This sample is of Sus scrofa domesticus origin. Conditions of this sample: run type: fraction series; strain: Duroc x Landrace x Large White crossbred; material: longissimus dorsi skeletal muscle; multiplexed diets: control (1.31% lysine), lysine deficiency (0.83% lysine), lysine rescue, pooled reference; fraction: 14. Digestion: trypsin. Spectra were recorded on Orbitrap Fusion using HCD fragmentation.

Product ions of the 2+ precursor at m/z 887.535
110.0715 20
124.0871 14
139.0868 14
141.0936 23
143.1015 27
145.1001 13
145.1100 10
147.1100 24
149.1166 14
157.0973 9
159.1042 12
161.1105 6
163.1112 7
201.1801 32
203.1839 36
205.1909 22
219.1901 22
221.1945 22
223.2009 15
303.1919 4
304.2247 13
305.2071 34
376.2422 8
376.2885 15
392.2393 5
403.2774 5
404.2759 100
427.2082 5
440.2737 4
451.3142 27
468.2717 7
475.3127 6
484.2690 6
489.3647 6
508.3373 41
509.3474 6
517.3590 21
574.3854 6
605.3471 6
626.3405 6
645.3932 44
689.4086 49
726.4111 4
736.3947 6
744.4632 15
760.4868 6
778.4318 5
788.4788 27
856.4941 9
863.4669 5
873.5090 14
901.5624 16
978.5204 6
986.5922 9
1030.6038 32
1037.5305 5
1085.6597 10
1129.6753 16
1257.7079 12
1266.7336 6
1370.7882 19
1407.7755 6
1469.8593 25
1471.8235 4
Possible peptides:
  (+304.21)-VLGDVIEVHGK(+304.21)	99%
Mods: an iTRAQ 8-plex tag on the N-terminus and an iTRAQ 8-plex tag on K11 | Calculated monoisotopic mass: 1773.0610 Da | Explained intensity: 50% | Neutral mass: 1773.055 Da | Order taken from the database: none
What each peak is:
- H immonium, 110.0715
- a1, 376.2885
- b1, 404.2759
- y1, 451.3142
- a2, 489.3647
- y2, 508.3373
- b2, 517.3590
- b3, 574.3854
- y3, 645.3932
- b4, 689.4086
- y4, 744.4632
- a5, 760.4868
- b5, 788.4788
- y5, 873.5090
- b6, 901.5624
- y6, 986.5922
- b7, 1030.6038
- y7, 1085.6597
- b8, 1129.6753
- y9, 1257.7079
- b9, 1266.7336
- y10, 1370.7882